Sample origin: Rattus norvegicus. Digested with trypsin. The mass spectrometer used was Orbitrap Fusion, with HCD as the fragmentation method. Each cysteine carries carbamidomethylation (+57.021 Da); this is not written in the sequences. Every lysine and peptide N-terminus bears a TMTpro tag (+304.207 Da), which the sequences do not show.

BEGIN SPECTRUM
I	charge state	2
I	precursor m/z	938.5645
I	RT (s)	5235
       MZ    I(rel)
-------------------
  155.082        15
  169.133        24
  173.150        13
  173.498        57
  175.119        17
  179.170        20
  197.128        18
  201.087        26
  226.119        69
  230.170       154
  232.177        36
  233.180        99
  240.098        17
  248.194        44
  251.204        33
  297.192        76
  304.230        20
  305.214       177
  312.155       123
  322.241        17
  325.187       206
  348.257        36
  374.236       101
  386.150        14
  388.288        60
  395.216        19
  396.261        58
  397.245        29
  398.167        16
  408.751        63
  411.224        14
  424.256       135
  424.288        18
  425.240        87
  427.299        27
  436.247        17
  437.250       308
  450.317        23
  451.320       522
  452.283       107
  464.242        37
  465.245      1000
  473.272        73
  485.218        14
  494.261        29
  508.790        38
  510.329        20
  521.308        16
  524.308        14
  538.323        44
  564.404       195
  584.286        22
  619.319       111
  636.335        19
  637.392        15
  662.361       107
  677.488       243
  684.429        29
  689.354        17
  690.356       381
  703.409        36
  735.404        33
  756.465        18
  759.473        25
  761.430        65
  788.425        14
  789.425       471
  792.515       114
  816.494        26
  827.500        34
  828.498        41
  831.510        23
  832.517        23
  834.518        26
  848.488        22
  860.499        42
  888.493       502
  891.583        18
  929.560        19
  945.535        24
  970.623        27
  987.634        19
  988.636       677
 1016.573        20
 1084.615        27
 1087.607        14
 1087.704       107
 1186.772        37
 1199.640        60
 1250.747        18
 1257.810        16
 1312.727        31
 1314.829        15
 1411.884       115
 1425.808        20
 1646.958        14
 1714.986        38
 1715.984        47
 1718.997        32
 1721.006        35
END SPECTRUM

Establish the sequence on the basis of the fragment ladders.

The precursor m/z of 938.5645 at charge 2+ translates to a neutral mass of 1875.114 Da.

Stepping through the y ions from the C-terminus, beginning from water plus a proton (19.018):
y1 451.320: +432.302 = K(+304.21)
y2 564.404: +113.084 = L/I
y3 677.488: +113.084 = L/I
y4 792.515: +115.027 = D
y5 891.583: +99.068 = V
y6 988.636: +97.053 = P
y7 1087.704: +99.068 = V
y8 1186.772: +99.068 = V
y9 1257.810: +71.038 = A
y10 1314.829: +57.019 = G
y11 1411.884: +97.055 = P
Taking the last y ion from MH+ leaves 464.24 = C(+57.02) with the terminal +304.21

b ions read from the N-terminal end; the starting point is a proton (1.007):
b1 465.245: +464.238 = C(+57.02) with the terminal +304.21
b3 619.319: +154.074 = a gap consistent with G + P
b4 690.356: +71.037 = A
b5 789.425: +99.069 = V
b6 888.493: +99.068 = V
b8 1084.615: +196.122 = a gap consistent with P + V
b9 1199.640: +115.025 = D
b10 1312.727: +113.087 = L/I
b11 1425.808: +113.081 = L/I
Delta mass, final b ion to full peptide (MH+ minus water): 432.30 = K(+304.21)

CPGAVVPVDLLK matches; calculated mass 1875.115 Da. The mass differences alone cannot distinguish L from I.

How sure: very high
Peak labels: 465.245 is b1 | 988.636 is y6 | 451.320 is y1 | 888.493 is b6 | 789.425 is b5 | 690.356 is b4 | 437.250 is a1 | 677.488 is y3 | 325.187 is int PGAV | 564.404 is y2 | 305.214 is intact tag | 424.256 is int PGAVV | 312.155 is int PVD | 1411.884 is y11 | 792.515 is y4 | 619.319 is b3 | 1087.704 is y7 | 662.361 is a4 | 425.240 is int PVDL | 226.119 is int PGA | 761.430 is a5 | 1199.640 is b9 | 538.323 is int PVDLL | 860.499 is a6 | 1186.772 is y8 | 1312.727 is b10 | 1084.615 is b8 | 970.623 is y6-H2O | 169.133 is int VP-CO | 1425.808 is b11 | 929.560 is p-H2O(2+) | 891.583 is y5 | 197.128 is int VP | 521.308 is int PGAVVP | 1257.810 is y9 | 155.082 is int PG | 1314.829 is y10 | 411.224 is int VPVD